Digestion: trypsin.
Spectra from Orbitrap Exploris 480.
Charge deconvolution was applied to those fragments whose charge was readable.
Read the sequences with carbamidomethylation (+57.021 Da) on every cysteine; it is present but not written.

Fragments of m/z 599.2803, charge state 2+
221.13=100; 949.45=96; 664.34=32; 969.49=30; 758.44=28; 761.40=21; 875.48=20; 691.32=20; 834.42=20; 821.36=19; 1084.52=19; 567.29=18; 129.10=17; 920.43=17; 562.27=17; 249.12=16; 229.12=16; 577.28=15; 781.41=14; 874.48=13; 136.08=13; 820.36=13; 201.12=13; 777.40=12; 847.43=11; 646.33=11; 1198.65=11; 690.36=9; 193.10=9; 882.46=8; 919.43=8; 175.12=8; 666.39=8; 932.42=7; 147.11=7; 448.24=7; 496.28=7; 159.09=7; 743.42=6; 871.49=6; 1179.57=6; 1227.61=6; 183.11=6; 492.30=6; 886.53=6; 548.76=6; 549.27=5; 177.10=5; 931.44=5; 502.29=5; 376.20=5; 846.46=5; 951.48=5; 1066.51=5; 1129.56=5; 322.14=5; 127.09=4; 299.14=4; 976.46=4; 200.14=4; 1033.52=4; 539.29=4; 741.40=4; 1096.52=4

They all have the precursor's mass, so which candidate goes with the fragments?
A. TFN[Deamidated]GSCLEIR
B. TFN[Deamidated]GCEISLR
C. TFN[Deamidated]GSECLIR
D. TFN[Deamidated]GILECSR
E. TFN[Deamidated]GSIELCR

Option E: TFN[Deamidated]GSIELCR.

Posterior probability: 99%
Matched peaks: 175.12 = y1, 221.13 = a2, 249.12 = b2, 448.24 = y3, 548.76 = y9++, 577.28 = y4, 690.36 = y5, 777.40 = y6, 834.42 = y7, 931.44 = y8-H2O, 932.42 = y8-NH3, 949.45 = y8, 1096.52 = y9